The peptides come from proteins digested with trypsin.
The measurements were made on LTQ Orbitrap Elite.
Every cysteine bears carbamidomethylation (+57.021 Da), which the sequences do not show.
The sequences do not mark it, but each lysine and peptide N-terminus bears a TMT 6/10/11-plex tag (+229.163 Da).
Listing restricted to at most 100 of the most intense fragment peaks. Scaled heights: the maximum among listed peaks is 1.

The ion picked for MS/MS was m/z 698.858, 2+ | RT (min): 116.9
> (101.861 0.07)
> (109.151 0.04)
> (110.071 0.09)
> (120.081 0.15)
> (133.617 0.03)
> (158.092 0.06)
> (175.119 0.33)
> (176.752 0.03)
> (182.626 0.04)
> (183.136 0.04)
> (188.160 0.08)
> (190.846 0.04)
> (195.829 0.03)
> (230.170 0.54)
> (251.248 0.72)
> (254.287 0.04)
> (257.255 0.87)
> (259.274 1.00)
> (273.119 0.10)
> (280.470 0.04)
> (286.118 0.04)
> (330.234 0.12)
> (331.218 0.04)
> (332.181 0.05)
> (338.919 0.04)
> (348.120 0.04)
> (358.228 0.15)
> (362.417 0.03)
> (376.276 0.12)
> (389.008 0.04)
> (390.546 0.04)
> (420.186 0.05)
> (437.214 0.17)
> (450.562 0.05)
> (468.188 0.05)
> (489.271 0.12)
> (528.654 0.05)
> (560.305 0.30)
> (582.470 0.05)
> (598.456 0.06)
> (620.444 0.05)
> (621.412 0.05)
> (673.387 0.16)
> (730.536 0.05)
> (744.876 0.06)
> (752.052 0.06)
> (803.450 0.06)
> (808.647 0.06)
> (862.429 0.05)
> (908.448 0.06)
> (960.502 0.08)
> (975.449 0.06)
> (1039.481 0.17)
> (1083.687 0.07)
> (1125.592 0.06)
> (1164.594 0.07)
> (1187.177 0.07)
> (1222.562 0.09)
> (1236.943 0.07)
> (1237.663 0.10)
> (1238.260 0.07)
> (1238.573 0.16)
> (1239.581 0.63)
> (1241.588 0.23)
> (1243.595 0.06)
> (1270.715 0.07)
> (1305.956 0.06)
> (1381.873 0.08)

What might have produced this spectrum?
QMAITADFDR (secure)

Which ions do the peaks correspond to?
ion	m/z
imm. F	120.081
y1-NH3+	158.092
y1+	175.119
intact tag	230.170
y2-NH3+	273.119
a1+	330.234
b1+	358.228
y3-NH3+	420.186
y3+	437.214
b2+	489.271
b3+	560.305
b4+	673.387
y8+	908.448
b7+	960.502
y9+	1039.481

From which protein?
Aspartate--tRNA ligase, cytoplasmic (MGAL_10B051379, A0A8B6CA44), residues 155 to 164; it is shared, with other genes numbering 1.

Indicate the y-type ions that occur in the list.
y1, y3, y8 and y9.

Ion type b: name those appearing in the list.
b1, b2, b3, b4 and b7.

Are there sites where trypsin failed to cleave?
There are none.